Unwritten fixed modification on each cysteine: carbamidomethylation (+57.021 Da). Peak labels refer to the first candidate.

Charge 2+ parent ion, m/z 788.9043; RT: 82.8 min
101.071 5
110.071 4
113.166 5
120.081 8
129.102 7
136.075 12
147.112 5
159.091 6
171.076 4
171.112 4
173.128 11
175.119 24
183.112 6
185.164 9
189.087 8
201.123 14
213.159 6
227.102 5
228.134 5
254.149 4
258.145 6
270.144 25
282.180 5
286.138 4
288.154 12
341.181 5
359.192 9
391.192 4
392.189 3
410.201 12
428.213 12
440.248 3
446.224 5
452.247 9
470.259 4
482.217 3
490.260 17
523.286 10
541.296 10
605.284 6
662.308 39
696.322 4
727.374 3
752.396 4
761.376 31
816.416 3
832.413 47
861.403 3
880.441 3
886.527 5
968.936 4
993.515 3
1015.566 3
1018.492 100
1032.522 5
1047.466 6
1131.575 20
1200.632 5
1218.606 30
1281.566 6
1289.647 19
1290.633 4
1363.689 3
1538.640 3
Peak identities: 1018.492 [y9]; 832.413 [y8]; 662.308 [y6]; 761.376 [y7]; 1218.606 [y11]; 270.144 [b3-H2O]; 175.119 [y1]; 1131.575 [y10]; 1289.647 [y12]; 490.260 [y4]; 201.123 [internal SI]; 428.213 [b5-H2O]; 288.154 [b3]; 173.128 [internal SI-CO]; 541.296 [b6-H2O]; 359.192 [b4]; 189.087 [b2]; 183.112 [internal SI-H2O]; 605.284 [y5]; 258.145 [internal SVA]; 159.091 [immonium W]; 446.224 [b5]; 341.181 [b4-H2O]; 228.134 [internal AVG]; 171.112 [internal VA]; 171.076 [b2-H2O]; 391.192 [y3]; 727.374 [b7-H2O]; 816.416 [b8]
Plausible peptides:
  TSVASIWAVGDVTDR 99%
PTMs: none | Molecular formula: C68H109N19O24 | Theoretical neutral mass: 1575.7893 Da | Mass error: +3.0 ppm | Share of listed intensity explained: 72% | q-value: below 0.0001 | Neutral mass: 1575.794 Da

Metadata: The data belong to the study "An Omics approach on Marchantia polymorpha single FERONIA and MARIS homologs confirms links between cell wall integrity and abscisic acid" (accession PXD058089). The biological material was derived from Marchantia polymorpha. Sample details: run type: fraction series; material: thallus with rhizoids; pooled conditions: Tak-1, Tak-2, Mpfer-1, Mpmri-1; extract: strong cation exchange fractionation; fraction: SCX fraction 8. The proteins underwent trypsin digestion. How were the spectra acquired? On Q Exactive Plus, using HCD.